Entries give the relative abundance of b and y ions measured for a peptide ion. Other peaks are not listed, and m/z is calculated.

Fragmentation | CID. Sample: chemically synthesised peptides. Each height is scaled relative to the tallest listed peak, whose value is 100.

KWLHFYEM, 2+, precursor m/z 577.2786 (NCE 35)
279.101 7 y2
283.166 5 b4^2+
315.182 2 b2
356.700 1 b5^2+
420.191 1 y6^2+
428.266 12 b3
438.232 12 b6^2+
442.164 10 y3
502.753 100 b7^2+
513.231 1 y7^2+
565.325 31 b4
589.233 6 y4
712.393 27 b5
726.292 28 y5
839.376 8 y6
875.456 37 b6
1004.499 19 b7
1025.455 16 y7

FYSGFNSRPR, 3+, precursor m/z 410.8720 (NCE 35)
175.119 1 y1
258.156 1 y4^2+
272.172 1 y2
311.139 12 b2
315.178 1 y5^2+
388.712 1 y6^2+
398.171 1 b3
417.222 3 y7^2+
455.193 1 b4
460.738 100 y8^2+
515.305 1 y4
602.261 1 b5
629.348 1 y5
716.304 1 b6

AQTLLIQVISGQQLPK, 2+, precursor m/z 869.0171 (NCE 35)
244.166 8 y2
301.151 2 b3
357.250 28 y3
414.235 2 b4
435.756 2 y8^2+
485.290 16 y9^2+
485.308 16 y4
527.319 6 b5
549.319 1 y10^2+
613.367 19 y5
640.403 23 b6
670.388 92 y6
757.420 83 y7
768.461 12 b7
769.469 3 y14^2+
833.499 8 y15^2+
969.573 29 y9
980.614 50 b9
1067.646 46 b10
1097.631 35 y10
1124.667 7 b11
1210.715 23 y11
1252.726 18 b12
1323.799 5 y12
1380.785 31 b13
1436.884 3 y13
1493.869 100 b14
1537.931 1 y14
1590.921 2 b15

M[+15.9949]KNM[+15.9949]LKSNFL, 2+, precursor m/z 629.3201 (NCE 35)
276.138 19 b2
279.170 23 y2
390.181 9 b3
393.213 2 y3
433.217 1 b7^2+
480.245 8 y4
490.239 21 b8^2+
491.755 5 y8^2+
537.216 13 b4
555.802 37 y9^2+
563.773 100 b9^2+
608.340 34 y5
650.300 25 b5
721.424 12 y6
778.395 39 b6
865.427 5 b7
868.460 13 y7
979.470 13 b8
982.503 38 y8
1110.598 1 y9
1126.538 1 b9

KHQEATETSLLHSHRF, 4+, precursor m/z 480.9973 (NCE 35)
166.086 6 y1
175.092 1 b4^3+
228.451 1 y5^3+
232.454 2 b6^3+
262.135 6 b4^2+
266.145 13 y6^3+
266.161 13 b2
273.643 4 y4^2+
297.653 23 b5^2+
303.840 2 y7^3+
309.151 1 b8^3+
322.187 7 y2
332.851 2 y8^3+
338.161 2 b9^3+
342.172 23 y5^2+
348.177 20 b6^2+
366.533 6 y9^3+
394.220 9 b3
398.714 12 y6^2+
409.547 2 y10^3+
412.698 25 b7^2+
413.551 11 b11^3+
443.230 19 y11^3+
455.256 20 y7^2+
459.237 19 b12^3+
459.246 19 y3
463.222 36 b8^2+
466.909 10 y12^3+
488.248 5 b13^3+
498.772 50 y8^2+
509.923 2 y13^3+
523.262 8 b4
546.278 53 y4
549.296 81 y9^2+
552.609 16 y14^3+
563.280 8 b10^2+
585.968 11 b15^3+
594.299 17 b5
598.296 15 y15^3+
613.817 59 y10^2+
619.822 10 b11^2+
664.341 100 y11^2+
683.337 13 y5
688.352 2 b12^2+
695.347 6 b6
699.860 24 y12^2+
764.381 2 y13^2+
796.421 3 y6
800.397 1 b14^2+
824.390 3 b7
828.410 1 y14^2+
878.448 1 b15^2+
896.940 1 y15^2+
909.505 1 y7
925.437 1 b8
996.537 1 y8
1012.469 1 b9
1097.585 1 y9
1125.553 1 b10
1238.638 1 b11

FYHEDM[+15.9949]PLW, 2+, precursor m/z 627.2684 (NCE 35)
205.097 17 y1
289.124 1 b4^2+
311.139 1 b2
318.181 3 y2
415.234 22 y3
420.155 2 b6^2+
448.198 2 b3
468.681 20 b7^2+
472.203 1 y7^2+
525.224 100 b8^2+
553.734 1 y8^2+
562.269 4 y4
577.241 2 b4
677.296 1 y5
692.267 5 b5
806.339 1 y6
839.303 43 b6
936.356 3 b7
943.398 1 y7
1049.440 79 b8
1106.461 1 y8

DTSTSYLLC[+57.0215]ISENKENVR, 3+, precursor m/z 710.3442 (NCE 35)
217.082 3 b2
259.140 1 y4^2+
274.187 1 y2
304.114 1 b3
323.188 1 y5^2+
380.209 1 y6^2+
388.230 1 y3
405.162 1 b4
444.730 4 y7^2+
488.246 6 y8^2+
492.194 1 b5
517.273 1 y4
544.788 3 y9^2+
624.804 9 y10^2+
645.368 3 y5
655.257 3 b6
681.346 19 y11^2+
737.888 21 y12^2+
759.411 2 y6
768.341 3 b7
806.880 1 b14^2+
819.419 35 y13^2+
862.935 25 y14^2+
871.401 1 b15^2+
881.425 3 b8
888.453 2 y7
913.459 33 y15^2+
928.423 1 b16^2+
956.975 100 y16^2+
975.485 1 y8
977.957 5 b17^2+
1007.499 1 y17^2+
1041.456 1 b9
1088.569 1 y9
1154.540 1 b10
1241.572 1 b11
1248.600 1 y10
1370.614 1 b12
1484.657 1 b13
1612.752 1 b14